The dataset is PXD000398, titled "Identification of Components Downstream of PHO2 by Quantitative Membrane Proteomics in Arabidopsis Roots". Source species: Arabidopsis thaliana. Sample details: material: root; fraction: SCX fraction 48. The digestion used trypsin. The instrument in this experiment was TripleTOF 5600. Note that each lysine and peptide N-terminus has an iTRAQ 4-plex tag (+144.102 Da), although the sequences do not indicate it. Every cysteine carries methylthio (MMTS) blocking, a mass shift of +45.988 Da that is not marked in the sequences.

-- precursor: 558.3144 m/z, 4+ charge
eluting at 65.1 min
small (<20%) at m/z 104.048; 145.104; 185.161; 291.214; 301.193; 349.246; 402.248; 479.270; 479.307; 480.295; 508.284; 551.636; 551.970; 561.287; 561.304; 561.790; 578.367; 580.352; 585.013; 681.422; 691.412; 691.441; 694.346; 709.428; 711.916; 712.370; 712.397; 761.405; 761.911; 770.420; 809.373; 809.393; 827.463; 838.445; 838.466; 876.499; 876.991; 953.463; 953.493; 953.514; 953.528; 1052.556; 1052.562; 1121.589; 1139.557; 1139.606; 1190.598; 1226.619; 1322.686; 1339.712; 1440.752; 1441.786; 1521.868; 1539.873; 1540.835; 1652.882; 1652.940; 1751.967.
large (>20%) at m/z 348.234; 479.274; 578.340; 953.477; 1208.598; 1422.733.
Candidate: YKEEDVSSLTVLVMGK, near certain
PTMs: only the fixed ones | Monoisotopic mass: 2229.2292 Da | Mass error: -0.3 ppm | Bond coverage: 12 of 15 | Species: Arabidopsis thaliana | Measured neutral mass: 2229.228 Da
Annotation:
y1 291.21
y2 348.23
y3 479.27
y4 578.34
y5 691.44
y13^2 761.41
b4 838.45
b5 953.48
b6 1052.56
b8 1226.62
b9 1339.71
b10 1440.75
b11^2 770.42
b12 1652.88
b13 1751.97
b13^2 876.50
y15-NH3^2 953.53
b3-H2O 691.41
b7-H2O 1121.59
b7-H2O^2 561.29
b7-NH3^2 561.79
b8-H2O 1208.60
b9-NH3 1322.69
b10-H2O 1422.73
b10-NH3^2 712.37
b11-NH3^2 761.91
a3 681.42
internal KE 402.25